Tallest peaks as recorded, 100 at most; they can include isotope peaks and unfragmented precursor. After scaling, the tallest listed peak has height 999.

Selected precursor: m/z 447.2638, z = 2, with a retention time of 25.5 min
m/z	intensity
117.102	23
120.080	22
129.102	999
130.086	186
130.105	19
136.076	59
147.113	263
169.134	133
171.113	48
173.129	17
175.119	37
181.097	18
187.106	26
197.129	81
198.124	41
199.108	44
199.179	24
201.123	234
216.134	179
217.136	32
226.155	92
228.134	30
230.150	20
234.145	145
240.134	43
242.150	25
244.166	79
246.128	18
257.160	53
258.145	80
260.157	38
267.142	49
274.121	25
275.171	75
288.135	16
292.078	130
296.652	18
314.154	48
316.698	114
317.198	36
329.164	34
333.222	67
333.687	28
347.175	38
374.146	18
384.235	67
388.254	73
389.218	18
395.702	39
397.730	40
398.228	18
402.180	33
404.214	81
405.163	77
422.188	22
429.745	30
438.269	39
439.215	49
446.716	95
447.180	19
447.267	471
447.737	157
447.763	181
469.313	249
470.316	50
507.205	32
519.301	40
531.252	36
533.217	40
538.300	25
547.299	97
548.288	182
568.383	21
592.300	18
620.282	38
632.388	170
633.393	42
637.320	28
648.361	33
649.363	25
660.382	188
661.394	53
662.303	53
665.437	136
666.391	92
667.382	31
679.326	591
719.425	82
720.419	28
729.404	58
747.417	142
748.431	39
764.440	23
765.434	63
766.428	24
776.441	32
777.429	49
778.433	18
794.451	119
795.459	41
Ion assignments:
* 147.113 = y1
* 234.145 = y2
* 666.391 = y5
* 794.451 = y6
* 397.730 = y6++
* 228.134 = b2
* 384.235 = b3
* 547.299 = b4
* 660.382 = b5
* 747.417 = b6
* 129.102 = y1-H2O
* 130.086 = y1-NH3
* 216.134 = y2-H2O
* 776.441 = y6-H2O
* 777.429 = y6-NH3
* 389.218 = y6-NH3++
* 729.404 = b6-H2O
* 519.301 = a4
* 632.388 = a5
* 447.267 = p++
* 136.076 = immonium Y
* 130.105 = y1-H2O M+1
* 217.136 = y2-H2O M+1
* 398.228 = y6++ M+1
* 633.393 = a5 M+1
* 778.433 = y6-NH3 M+1
* 795.459 = y6 M+1
Sequence: VQRYLSK
Confidence: 99%
Could also be: none found
Molecular formula: C40H68N12O11; Intensity explained: 44%; Bonds covered: 6 of 6; Residues the ladder does not order: none
Further peaks fit a co-eluting peptide: SKMC[Carbamidomethyl]LQK [z=2] - y2 275.171, b3 347.175, y3 388.254, b4 507.205, y4 548.288, y5 679.326

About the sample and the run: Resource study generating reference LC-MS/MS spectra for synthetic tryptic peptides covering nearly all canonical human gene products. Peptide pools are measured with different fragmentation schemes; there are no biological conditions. Recorded for this sample: run type: standard. Which fragmentation method? HCD. The sample consists of synthetic peptides.